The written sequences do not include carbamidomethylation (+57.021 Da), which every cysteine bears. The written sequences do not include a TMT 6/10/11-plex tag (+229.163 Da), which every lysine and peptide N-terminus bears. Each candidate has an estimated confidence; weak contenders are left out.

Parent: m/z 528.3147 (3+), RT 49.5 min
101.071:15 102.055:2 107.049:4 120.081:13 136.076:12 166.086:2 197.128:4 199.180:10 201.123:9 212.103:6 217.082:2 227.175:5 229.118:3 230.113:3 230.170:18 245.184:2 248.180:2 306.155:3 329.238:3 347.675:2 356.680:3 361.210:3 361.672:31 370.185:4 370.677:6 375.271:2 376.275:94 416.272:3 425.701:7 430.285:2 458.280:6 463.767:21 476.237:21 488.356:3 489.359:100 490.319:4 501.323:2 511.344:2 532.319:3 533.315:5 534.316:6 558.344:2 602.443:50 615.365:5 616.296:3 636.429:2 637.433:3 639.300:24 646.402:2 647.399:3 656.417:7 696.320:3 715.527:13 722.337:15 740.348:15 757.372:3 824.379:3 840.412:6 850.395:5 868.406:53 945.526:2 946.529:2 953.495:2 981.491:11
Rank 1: MDYTQILLK
Assignment confidence: very strong
Other possibilities: none
Modified residues: only the fixed ones | Elemental formula: C67[13C]8H125N13[15N]2O19S | Calculated mass: 1581.9206 Da | Precursor error: +1.1 ppm | Share of listed intensity explained: 71% | Cleavages seen: 8 of 8 | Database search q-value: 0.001 | Protein: Large ribosomal subunit protein uL23 (rplW, A0A6P1ZCS1) | Neutral mass: 1581.922 Da
Matched peaks:
101.071 immonium Q
136.076 immonium Y
199.180 internal IL-CO
212.103 internal TQ-H2O
227.175 internal IL
230.113 internal TQ
230.170 whole tag
245.184 y2²⁺
361.210 b1
376.275 y1
476.237 b2
489.359 y2
602.443 y3
639.300 b3
715.527 y4
722.337 b4-H2O
740.348 b4
840.412 a5
850.395 b5-H2O
868.406 b5
953.495 a6
981.491 b6

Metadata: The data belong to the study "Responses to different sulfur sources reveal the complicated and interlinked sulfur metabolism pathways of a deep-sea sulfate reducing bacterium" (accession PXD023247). Material from Oceanidesulfovibrio marinus was analysed. Sample details: run type: fraction series; strain: CS1; material: cells. The enzyme used for digestion was trypsin. Fragmentation: HCD; instrument: Q Exactive Plus.